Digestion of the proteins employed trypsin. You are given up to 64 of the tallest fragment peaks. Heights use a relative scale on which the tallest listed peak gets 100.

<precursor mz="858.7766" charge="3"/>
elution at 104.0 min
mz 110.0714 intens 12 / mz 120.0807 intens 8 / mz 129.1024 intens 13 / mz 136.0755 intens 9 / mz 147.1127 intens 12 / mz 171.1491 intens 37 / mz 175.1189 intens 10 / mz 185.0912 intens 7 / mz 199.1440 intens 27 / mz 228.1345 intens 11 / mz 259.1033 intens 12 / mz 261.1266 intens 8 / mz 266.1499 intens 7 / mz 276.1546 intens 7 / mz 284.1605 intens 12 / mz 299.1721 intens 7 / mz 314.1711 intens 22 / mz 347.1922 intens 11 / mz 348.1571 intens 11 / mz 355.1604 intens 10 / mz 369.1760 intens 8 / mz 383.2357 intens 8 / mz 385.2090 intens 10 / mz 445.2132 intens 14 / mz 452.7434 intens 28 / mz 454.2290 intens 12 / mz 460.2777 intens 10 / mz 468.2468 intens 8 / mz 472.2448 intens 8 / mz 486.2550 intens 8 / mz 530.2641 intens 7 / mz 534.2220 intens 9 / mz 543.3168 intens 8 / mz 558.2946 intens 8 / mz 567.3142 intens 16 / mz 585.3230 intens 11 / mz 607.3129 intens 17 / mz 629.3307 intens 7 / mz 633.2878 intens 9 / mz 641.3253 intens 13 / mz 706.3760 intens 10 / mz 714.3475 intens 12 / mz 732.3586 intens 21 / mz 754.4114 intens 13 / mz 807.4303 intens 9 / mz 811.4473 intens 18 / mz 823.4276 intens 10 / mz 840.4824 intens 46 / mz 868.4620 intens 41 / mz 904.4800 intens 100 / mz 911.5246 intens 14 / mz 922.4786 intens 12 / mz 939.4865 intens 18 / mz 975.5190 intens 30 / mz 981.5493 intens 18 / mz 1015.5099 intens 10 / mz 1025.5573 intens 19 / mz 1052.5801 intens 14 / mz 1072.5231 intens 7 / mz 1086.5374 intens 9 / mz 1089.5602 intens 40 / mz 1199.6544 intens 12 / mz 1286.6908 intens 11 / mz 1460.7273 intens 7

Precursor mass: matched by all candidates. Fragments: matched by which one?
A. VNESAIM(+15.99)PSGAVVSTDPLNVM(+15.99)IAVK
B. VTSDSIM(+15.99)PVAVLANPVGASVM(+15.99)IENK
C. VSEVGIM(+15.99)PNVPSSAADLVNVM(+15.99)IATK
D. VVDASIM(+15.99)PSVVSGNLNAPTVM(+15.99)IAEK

Option: D; peptide: VVDASIM(+15.99)PSVVSGNLNAPTVM(+15.99)IAEK. Count the b and y ions that match: 1 for A, 2 for B, 4 for C and 19 for D.

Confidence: near certain, 99%
Assignments: [(904.4800, "y8+"), (840.4824, "y8-CH4SO+"), (1089.5602, "y10+"), (171.1491, "a2+"), (975.5190, "y9+"), (452.7434, "y8++"), (199.1440, "b2+"), (314.1711, "b3+"), (732.3586, "b7+"), (1025.5573, "y10-CH4SO+"), (607.3129, "y5+"), (567.3142, "b6-H2O+"), (911.5246, "y9-CH4SO+"), (445.2132, "internal SIM(+15.99)P"), (129.1024, "y1-H2O+"), (714.3475, "b7-H2O+"), (284.1605, "internal PSV"), (147.1127, "y1+"), (454.2290, "b5-H2O+"), (259.1033, "internal SGN"), (228.1345, "internal NL"), (347.1922, "y3+"), (348.1571, "internal SIM(+15.99)"), (585.3230, "b6+"), (460.2777, "y4+"), (385.2090, "b4+"), (706.3760, "y6+"), (1015.5099, "b10+"), (807.4303, "y7+"), (472.2448, "b5+"), (558.2946, "internal PTVM(+15.99)I"), (261.1266, "internal IM(+15.99)"), (543.3168, "y5-CH4SO+"), (1460.7273, "y14+"), (1072.5231, "y10-NH3+"), (266.1499, "internal PSV-H2O"), (299.1721, "internal LNA"), (185.0912, "internal PS"), (629.3307, "internal PTVM(+15.99)IA"), (276.1546, "y2+")]